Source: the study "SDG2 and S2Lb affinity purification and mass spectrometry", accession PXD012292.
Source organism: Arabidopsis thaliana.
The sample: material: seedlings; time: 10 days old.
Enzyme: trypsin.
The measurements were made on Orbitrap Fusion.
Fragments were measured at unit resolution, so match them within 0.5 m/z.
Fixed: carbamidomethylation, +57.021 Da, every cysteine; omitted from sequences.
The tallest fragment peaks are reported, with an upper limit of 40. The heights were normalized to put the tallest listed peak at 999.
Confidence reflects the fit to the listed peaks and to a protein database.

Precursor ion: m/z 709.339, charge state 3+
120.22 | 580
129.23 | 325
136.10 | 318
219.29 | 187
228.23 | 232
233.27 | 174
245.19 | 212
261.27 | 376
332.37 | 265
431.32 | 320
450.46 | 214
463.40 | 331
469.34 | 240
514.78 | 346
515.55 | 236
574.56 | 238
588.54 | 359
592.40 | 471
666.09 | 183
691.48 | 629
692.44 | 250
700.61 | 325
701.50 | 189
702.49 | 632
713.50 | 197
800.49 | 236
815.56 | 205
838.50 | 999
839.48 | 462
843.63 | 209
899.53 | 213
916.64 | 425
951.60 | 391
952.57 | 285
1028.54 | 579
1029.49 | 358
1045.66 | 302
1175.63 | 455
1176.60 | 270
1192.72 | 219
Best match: IHM[Oxidation]APFADEFLFVEMANK
Match probability: 0.99
Chemical formula: C98H144N22O27S2 | Share of listed intensity explained: 67% | Precursor neutral mass: 2124.995 Da | Residues the ladder does not order: I1-A4, P5-F6, A7-D8, N17-K18
Peak identities:
120.22	imm F
129.23	y1-H2O
233.27	b2-H2O
261.27	y2
332.37	y3
450.46	b8++
463.40	y4
469.34	b4
514.78	b9++
588.54	b10++
592.40	y5
666.09	y17-H2O+++ or y17-NH3+++
691.48	y6
692.44	y6 iso1
713.50	b6
838.50	y7
839.48	y7 iso1
899.53	b8
951.60	y8
952.57	y8 iso1
1028.54	b9
1029.49	b9 iso1
1175.63	b10
1176.60	b10 iso1